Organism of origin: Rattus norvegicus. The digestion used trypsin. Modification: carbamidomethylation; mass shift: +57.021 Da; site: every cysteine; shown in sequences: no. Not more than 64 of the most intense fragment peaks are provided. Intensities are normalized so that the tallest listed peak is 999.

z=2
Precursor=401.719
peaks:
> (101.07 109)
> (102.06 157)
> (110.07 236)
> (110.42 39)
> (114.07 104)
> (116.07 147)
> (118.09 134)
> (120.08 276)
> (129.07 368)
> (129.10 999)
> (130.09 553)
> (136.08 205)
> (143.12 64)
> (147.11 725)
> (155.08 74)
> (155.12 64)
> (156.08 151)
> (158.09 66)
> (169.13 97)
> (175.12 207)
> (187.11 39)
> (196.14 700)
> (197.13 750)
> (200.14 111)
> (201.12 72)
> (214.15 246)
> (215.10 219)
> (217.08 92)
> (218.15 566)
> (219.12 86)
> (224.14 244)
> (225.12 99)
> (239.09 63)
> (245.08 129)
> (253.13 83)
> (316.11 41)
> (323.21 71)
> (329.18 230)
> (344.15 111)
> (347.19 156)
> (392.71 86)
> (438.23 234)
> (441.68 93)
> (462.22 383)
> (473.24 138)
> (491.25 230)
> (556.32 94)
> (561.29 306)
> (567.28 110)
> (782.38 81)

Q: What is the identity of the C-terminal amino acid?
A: Lysine (K)

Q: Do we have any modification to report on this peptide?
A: Negative.

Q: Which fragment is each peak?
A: 101.07 a1, 102.06 imm(E), 129.10 y1-H2O, 130.09 y1-NH3, 147.11 y1, 200.14 y2-H2O, 201.12 y2-NH3, 214.15 a2, 218.15 y2, 224.14 b2-H2O, 225.12 b2-NH3, 316.11 int DEA, 323.21 b3-H2O, 329.18 y3-H2O, 344.15 int VDE, 347.19 y3, 392.71 parent-H2O^2, 438.23 b4-H2O, 462.22 y4, 561.29 y5, 567.28 b5-H2O

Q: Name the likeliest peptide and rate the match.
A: QIVDEAK (99%)

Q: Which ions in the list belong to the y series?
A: y1, y2, y3, y4 and y5.

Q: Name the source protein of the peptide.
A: Inducible T-cell co-stimulator ligand (Icoslg, F1LVL2), residues 58 to 64 (other genes whose proteins hold it: 2).